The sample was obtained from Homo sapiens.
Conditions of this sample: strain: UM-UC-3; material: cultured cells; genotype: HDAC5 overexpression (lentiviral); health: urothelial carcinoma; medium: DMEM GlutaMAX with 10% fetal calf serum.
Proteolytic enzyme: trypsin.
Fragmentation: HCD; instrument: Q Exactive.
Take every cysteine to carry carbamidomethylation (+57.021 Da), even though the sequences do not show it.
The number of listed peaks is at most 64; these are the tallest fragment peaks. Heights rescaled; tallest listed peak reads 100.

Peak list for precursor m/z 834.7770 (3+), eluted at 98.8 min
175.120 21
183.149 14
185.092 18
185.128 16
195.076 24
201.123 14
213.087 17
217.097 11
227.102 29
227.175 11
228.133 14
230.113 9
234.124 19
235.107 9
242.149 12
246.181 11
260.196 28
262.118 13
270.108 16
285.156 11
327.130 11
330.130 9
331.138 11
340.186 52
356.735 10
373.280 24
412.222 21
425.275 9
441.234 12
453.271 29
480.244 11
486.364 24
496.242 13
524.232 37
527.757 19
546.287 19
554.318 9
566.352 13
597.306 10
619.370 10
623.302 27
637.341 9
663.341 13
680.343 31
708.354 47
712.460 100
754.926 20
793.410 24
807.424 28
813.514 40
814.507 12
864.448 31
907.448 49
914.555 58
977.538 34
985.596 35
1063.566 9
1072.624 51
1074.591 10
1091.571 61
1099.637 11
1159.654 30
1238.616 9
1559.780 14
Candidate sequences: unidentified